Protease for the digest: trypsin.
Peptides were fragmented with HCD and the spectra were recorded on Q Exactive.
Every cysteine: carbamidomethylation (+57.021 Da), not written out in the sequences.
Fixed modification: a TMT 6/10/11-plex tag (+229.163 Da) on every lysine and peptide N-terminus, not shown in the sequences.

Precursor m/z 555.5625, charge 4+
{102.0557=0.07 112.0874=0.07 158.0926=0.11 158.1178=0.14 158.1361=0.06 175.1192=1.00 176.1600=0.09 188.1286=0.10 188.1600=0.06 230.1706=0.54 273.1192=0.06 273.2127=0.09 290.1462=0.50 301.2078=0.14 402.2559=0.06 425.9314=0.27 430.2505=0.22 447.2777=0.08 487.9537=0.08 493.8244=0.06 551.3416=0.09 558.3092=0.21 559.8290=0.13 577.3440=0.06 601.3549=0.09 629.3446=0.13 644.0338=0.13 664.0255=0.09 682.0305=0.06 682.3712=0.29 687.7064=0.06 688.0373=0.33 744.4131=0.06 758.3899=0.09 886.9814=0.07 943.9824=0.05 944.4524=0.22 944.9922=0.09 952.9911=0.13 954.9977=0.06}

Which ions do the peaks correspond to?
175.1192 y1, 230.1706 tag ion, 290.1462 y2, 682.3712 b13+++, 425.9314 y7+++, 430.2505 b2, 944.4524 b7, 558.3092 b3, 301.2078 b1, 644.0338 b12+++, 629.3446 b4, 158.0926 y1-NH3, 601.3549 a4, 758.3899 b5, 273.2127 a1, 487.9537 y9+++, 886.9814 y12-NH3++, 112.0874 immonium R-NH3, 102.0557 immonium E, 402.2559 a2, 273.1192 y2-NH3, 577.3440 b10+++

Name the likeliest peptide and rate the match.
AEQAEADKKAAEDR, firm